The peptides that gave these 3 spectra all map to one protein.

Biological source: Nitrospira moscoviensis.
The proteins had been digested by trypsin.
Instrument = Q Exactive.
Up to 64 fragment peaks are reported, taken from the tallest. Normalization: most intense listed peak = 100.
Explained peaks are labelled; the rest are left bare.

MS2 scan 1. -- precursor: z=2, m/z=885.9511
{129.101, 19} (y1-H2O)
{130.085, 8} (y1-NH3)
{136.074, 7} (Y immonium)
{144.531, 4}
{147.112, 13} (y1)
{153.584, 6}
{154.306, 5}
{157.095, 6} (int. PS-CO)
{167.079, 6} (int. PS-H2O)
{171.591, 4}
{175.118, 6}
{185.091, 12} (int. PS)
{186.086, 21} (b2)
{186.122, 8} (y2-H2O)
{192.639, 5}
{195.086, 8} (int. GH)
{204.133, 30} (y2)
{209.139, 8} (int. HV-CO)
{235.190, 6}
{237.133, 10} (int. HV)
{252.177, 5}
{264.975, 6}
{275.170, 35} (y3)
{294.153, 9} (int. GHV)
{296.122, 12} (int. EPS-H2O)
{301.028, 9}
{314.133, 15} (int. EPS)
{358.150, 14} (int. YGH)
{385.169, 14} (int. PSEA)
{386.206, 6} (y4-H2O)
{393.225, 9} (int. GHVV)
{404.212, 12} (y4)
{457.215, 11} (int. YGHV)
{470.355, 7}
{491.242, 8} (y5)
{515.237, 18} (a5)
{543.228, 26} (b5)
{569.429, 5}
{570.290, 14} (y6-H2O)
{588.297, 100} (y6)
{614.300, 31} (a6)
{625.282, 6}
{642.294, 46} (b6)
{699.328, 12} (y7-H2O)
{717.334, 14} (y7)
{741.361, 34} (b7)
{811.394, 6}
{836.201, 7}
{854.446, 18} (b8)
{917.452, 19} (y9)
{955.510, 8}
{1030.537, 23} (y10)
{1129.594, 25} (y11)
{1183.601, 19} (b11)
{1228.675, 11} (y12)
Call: GQYGHVVLTVEPSEAGK (0.99)

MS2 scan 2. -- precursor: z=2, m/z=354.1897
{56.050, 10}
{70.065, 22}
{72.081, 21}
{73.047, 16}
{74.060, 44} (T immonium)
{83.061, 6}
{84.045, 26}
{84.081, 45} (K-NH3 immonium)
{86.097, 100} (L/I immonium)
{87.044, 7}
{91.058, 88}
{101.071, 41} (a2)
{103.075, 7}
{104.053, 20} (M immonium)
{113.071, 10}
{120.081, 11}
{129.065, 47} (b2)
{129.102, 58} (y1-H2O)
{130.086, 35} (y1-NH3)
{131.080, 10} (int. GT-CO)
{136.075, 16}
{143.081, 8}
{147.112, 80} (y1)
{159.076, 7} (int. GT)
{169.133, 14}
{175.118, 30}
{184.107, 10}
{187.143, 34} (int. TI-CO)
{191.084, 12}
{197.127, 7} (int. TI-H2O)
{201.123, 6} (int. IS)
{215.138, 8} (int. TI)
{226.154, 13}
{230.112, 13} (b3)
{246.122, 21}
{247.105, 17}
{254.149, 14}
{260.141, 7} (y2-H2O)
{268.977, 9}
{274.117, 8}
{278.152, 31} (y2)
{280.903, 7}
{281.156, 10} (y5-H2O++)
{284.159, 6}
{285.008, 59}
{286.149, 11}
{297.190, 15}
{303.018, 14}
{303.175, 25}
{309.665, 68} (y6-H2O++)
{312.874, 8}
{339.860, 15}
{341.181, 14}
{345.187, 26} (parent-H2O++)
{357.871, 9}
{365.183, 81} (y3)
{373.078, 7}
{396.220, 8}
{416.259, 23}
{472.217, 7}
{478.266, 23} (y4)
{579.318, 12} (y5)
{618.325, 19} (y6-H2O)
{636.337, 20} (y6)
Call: AGTISMK (0.99)

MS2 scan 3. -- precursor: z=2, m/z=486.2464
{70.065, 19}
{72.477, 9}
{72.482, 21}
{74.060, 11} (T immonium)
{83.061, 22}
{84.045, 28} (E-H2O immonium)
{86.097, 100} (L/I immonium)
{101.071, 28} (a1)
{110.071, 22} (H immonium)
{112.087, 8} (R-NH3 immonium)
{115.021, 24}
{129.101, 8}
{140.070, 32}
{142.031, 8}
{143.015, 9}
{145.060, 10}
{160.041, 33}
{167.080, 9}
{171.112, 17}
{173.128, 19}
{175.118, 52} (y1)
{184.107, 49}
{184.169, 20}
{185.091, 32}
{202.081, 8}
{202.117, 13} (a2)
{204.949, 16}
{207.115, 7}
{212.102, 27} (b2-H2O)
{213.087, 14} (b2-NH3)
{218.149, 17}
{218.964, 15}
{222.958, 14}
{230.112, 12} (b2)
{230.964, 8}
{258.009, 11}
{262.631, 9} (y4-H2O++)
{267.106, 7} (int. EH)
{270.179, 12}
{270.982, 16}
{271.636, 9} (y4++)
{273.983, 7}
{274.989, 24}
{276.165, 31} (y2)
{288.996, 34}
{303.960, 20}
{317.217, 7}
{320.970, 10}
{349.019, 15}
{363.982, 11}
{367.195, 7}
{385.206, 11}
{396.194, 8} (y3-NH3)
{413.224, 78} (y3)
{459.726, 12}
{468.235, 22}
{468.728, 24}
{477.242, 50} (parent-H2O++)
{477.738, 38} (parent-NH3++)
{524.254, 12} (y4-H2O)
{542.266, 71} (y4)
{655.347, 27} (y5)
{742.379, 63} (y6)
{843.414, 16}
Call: QTSLEHTR (0.99)

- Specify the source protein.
  Elongation factor G (fusA, A0A0K2G9I2).

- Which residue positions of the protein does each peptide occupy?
  QTSLEHTR (4-11), AGTISMK (247-253), GQYGHVVLTVEPSEAGK (504-520).

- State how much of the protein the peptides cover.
  5% of the protein: 32 of 693 residues.